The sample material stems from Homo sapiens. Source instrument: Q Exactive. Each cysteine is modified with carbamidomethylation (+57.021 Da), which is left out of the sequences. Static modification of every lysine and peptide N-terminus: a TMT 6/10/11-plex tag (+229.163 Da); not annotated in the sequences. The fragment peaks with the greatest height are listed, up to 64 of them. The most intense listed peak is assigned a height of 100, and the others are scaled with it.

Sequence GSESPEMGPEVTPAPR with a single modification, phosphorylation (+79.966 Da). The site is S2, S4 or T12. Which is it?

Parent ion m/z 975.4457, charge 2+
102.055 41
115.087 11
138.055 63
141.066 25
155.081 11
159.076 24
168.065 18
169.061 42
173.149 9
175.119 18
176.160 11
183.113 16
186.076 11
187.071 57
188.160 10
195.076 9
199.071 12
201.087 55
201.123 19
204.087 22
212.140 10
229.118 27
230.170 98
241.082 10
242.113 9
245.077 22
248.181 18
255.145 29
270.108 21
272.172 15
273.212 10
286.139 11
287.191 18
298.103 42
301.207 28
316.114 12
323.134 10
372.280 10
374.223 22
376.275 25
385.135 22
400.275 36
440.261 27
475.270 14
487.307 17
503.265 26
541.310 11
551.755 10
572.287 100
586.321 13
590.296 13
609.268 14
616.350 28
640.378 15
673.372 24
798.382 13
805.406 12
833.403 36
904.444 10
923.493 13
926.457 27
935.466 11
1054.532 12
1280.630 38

The fragment evidence, b2 at 374.223 and b3 at 503.265, agrees with S4 but not with S2. The site that agrees with y6 at 640.378, y9 at 923.493 and y12 at 1280.630 is S4 and not T12. S4 bears the modification, and the peptide is GSES(+79.97)PEMGPEVTPAPR.

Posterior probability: 0.99
Matched peaks: 102.055 E immonium, 175.119 y1, 230.170 cleaved tag, 255.145 y2-NH3, 272.172 y2, 287.191 b1, 374.223 b2, 440.261 y4, 475.270 a3, 503.265 b3, 541.310 y5, 572.287 b4-H3PO4, 640.378 y6, 798.382 b6-H3PO4, 923.493 y9, 926.457 precursor-H3PO4^2, 1054.532 y10, 1280.630 y12